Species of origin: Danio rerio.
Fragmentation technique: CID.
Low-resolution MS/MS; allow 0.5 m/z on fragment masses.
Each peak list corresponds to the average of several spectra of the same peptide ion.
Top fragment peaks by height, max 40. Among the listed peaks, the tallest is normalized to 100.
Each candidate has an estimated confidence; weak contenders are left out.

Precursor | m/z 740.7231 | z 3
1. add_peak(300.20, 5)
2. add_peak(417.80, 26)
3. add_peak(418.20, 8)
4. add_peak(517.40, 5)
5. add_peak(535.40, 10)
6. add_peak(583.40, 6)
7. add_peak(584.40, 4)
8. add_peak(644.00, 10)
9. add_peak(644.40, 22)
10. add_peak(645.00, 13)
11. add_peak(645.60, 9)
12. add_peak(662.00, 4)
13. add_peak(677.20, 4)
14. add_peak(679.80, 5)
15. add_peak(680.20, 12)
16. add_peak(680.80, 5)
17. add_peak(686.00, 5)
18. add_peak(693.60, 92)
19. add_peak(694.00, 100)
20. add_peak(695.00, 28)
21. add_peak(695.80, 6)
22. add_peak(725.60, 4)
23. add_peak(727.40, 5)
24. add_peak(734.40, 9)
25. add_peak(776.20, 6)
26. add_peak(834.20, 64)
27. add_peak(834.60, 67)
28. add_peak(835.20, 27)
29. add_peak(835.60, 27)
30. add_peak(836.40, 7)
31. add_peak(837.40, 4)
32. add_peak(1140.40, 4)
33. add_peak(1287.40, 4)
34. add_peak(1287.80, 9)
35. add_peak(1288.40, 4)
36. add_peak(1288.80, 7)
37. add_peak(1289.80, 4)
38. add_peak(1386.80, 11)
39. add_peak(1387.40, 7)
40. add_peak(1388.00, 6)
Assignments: 535.40 (y5); 417.80 (y8²⁺); 776.20 (y14²⁺); 583.40 (b6); 1287.80 (b12); 644.40 (b12²⁺); 1386.80 (b13); 694.00 (b13²⁺); 517.40 (y5-H2O); 834.60 (y8 or b16-H2O²⁺)
Candidate: GLVDVVSNIDQFVPSDPPPPK - 90%
Mods: none; Chemical formula: C101H158N24O32; Explained intensity: 40%; Backbone bonds with an ion: 5 of 20; Residues the ladder does not order: G1-V6, N8-F12, P14-D16, P17-K21